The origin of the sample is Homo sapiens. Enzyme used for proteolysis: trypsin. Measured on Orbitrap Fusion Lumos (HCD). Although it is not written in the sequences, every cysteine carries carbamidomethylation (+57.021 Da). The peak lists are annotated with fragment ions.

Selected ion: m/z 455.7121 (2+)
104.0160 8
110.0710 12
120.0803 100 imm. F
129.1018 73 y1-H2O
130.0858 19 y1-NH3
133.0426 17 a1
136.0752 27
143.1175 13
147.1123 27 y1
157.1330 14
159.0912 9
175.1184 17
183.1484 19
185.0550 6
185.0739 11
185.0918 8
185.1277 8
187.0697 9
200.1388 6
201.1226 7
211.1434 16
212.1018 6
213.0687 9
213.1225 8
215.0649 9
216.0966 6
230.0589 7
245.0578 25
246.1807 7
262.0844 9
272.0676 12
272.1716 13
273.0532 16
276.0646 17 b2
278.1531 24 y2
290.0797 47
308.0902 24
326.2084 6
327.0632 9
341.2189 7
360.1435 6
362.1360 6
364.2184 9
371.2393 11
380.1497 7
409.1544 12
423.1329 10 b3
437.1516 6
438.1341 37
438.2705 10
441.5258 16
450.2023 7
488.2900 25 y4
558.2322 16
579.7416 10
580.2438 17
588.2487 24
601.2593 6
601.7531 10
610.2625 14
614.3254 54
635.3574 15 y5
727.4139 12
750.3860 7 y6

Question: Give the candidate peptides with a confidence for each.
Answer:
* CDFPIMK 99%

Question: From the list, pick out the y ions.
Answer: y1, y2, y4, y5 and y6.

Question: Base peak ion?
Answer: m/z 120.0803 represents imm. F, namely the immonium ion of phenylalanine.

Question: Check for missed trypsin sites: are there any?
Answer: None were missed.

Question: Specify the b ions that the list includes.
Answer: b2 and b3.